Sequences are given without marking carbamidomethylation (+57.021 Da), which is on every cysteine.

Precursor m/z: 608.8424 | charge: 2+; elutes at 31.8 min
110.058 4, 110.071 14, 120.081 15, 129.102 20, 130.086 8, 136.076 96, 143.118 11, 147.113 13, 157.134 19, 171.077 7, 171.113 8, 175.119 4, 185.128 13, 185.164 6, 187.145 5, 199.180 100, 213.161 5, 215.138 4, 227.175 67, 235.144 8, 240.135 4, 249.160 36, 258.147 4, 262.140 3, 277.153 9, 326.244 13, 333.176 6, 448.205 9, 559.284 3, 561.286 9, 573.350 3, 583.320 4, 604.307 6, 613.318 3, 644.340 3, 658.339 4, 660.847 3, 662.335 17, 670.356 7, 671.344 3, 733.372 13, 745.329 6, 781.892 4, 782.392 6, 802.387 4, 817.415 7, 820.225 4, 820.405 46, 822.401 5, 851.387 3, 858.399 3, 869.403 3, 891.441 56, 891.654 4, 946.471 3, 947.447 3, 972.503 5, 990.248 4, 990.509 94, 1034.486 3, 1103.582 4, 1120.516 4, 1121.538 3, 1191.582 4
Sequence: LIVASATLDADK
Certainty: 99%
Molecular formula: C53H93N13O19
Error: -0.7 ppm
Share of listed intensity explained: 61%
Bonds covered: 10 of 11
Protein match: Probable ATP-dependent RNA helicase DHX35 (DHX35, Q9H5Z1)
Location: 204-215
Neutral mass: 1215.670 Da
Assigned peaks: 129.10 [y1-H2O], 130.09 [y1-NH3], 143.12 [int VA-CO], 147.11 [y1], 171.11 [int VA], 185.16 [int IV-CO], 187.15 [int TL-CO], 199.18 [a2], 213.16 [int IV], 215.14 [int TL], 227.18 [b2], 240.14 [int VAS-H2O], 258.15 [int VAS], 262.14 [y2], 326.24 [b3], 333.18 [y3], 448.21 [y4], 561.29 [y5], 662.34 [y6], 733.37 [y7], 802.39 [y8-H2O], 820.41 [y8], 891.44 [y9], 972.50 [y10-H2O], 990.51 [y10]

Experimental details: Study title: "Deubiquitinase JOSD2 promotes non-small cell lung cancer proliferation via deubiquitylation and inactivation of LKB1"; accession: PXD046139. The sample analysed here came from Homo sapiens. Proteolysis: trypsin. Precursors were fragmented using HCD; instrument: Q Exactive Plus.